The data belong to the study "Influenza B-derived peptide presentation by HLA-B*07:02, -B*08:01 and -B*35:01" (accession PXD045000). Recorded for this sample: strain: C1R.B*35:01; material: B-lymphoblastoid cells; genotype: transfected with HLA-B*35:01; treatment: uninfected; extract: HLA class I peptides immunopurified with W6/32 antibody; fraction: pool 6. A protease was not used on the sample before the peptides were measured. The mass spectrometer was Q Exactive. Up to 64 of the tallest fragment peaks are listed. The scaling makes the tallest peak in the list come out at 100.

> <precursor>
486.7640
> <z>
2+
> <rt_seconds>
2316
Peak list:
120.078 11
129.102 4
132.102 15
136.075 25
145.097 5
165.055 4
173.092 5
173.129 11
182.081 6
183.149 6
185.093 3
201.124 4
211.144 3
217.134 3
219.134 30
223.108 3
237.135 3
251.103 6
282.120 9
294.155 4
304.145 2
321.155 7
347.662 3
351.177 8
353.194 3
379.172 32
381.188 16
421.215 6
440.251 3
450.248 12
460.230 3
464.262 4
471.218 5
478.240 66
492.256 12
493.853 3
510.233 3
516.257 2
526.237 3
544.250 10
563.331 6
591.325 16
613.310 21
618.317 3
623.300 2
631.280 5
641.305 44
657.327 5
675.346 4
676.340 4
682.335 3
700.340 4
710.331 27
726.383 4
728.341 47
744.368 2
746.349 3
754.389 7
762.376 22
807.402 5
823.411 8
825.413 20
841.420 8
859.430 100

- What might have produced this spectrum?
  IPSGHVYSL
ID confidence: confident
Other possibilities: none

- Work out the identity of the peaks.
  132.102 (y(1)), 136.075 (imm(Y)), 183.149 (a(2)), 185.093 (internal PS), 201.124 (y(2)-18), 211.144 (b(2)), 219.134 (y(2)), 223.108 (internal YS-28), 237.135 (internal HV), 251.103 (internal YS), 282.120 (internal SGH), 294.155 (internal GHV), 379.172 (internal PSGH), 381.188 (internal SGHV), 421.215 (b(8)^2+), 464.262 (a(5)), 478.240 (internal PSGHV), 492.256 (b(5)), 563.331 (a(6)), 591.325 (b(6)), 641.305 (internal PSGHVY), 675.346 (y(6)), 744.368 (y(7)-18), 754.389 (b(7)), 762.376 (y(7)), 823.411 (b(8)-18), 841.420 (b(8)), 859.430 (y(8))

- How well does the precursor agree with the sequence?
  Compared with the calculated m/z (486.7611), the error amounts to +6.0 ppm.